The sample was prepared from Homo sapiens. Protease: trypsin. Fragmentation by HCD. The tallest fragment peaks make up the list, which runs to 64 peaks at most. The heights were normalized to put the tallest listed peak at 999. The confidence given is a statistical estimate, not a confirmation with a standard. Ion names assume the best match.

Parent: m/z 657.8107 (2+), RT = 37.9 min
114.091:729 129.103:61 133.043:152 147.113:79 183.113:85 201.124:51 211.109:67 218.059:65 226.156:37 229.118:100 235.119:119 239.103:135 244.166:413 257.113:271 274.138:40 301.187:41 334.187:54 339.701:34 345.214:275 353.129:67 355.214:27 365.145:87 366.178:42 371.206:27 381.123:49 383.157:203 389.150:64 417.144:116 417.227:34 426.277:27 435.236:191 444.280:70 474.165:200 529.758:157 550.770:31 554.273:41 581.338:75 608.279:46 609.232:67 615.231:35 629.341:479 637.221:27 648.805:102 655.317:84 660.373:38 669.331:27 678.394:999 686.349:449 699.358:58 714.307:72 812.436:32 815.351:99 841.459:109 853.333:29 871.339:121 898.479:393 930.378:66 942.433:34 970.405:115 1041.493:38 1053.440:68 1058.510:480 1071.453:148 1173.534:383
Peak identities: 114.091: a1; 129.103: y1-H2O; 133.043: immonium C(cam); 147.113: y1; 183.113: internal VT-H2O; 201.124: internal VT; 218.059: internal C[Carbamidomethyl]G; 226.156: y2-H2O; 229.118: a2; 235.119: internal PH; 239.103: b2-H2O; 244.166: y2; 257.113: b2; 334.187: internal PHV; 339.701: y6++; 345.214: y3; 381.123: internal C[Carbamidomethyl]GY; 389.150: a3; 417.144: b3; 435.236: internal PHVT; 444.280: y4; 474.165: b4; 529.758: y9++; 581.338: y5; 648.805: precursor-H2O++; 678.394: y6; 841.459: y7; 853.333: b7-H2O; 871.339: b7; 898.479: y8; 970.405: b8; 1041.493: y9-NH3; 1053.440: b9-H2O; 1058.510: y9; 1071.453: b9; 1173.534: y10
Candidate peptides: {"[Acetyl]-VDC[Carbamidomethyl]GYPHVTPK": "99%"}
Modifications: acetylation on the N-terminus and carbamidomethylation on C3 | Formula: C58H87N15O18S | Mass error: -0.4 ppm | Protein's organism: Homo sapiens | Measured neutral mass: 1313.607 Da | Stretches of unproven order: none